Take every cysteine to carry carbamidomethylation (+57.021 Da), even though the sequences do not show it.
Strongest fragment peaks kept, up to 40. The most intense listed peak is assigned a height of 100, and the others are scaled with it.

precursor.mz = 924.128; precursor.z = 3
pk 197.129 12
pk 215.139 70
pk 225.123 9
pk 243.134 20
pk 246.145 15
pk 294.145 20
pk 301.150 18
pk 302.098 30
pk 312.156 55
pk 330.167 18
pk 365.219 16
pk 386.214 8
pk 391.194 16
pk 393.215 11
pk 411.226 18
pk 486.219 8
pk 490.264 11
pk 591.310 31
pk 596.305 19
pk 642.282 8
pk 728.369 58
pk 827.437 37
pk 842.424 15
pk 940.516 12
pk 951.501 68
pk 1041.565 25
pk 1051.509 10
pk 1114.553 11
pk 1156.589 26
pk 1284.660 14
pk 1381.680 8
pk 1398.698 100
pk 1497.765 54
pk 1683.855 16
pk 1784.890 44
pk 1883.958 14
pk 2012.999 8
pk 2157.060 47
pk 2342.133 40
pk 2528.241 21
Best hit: EISVNAGSEVTWVNQDTIVHTVTDR 99%
Theoretical neutral mass: 2769.3570 Da
Share of listed intensity explained: 80%
Protein match: Copper-containing nitrite reductase (aniA, A0A060HSA2)
Location: 392-416
Protein's organism: Nitrososphaera viennensis
Measured neutral mass: 2769.362 Da
Residues whose order the peaks leave open: E1-I2, G7-S8, T23-R25
Annotation:
pk 197.129 12 n/a
pk 215.139 70 a2
pk 225.123 9 b2-H2O
pk 243.134 20 b2
pk 246.145 15 n/a
pk 294.145 20 n/a
pk 301.150 18 internal-SVN
pk 302.098 30 n/a
pk 312.156 55 b3-H2O
pk 330.167 18 b3
pk 365.219 16 n/a
pk 386.214 8 n/a
pk 391.194 16 y3
pk 393.215 11 n/a
pk 411.226 18 b4-H2O
pk 486.219 8 n/a
pk 490.264 11 y4
pk 591.310 31 y5
pk 596.305 19 b6-H2O
pk 642.282 8 n/a
pk 728.369 58 y6
pk 827.437 37 y7
pk 842.424 15 y14²⁺
pk 940.516 12 y8
pk 951.501 68 n/a
pk 1041.565 25 y9
pk 1051.509 10 n/a
pk 1114.553 11 y20²⁺
pk 1156.589 26 y10
pk 1284.660 14 y11
pk 1381.680 8 y12-NH3
pk 1398.698 100 y12
pk 1497.765 54 y13
pk 1683.855 16 y14
pk 1784.890 44 y15
pk 1883.958 14 y16
pk 2012.999 8 y17
pk 2157.060 47 y19
pk 2342.133 40 y21
pk 2528.241 21 y23

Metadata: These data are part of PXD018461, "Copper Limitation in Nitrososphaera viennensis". Material from Nitrososphaera viennensis EN76 was analysed. Sample conditions: strain: EN76; material: cells; treatment: copper limitation (TETA chelator); time: 13 days; extract: TRIzol protein extract. Protease for the digest: trypsin. Measured on Q Exactive Plus. These are deconvoluted peaks, so an ion of higher charge, the precursor included, can appear at its 1+ m/z.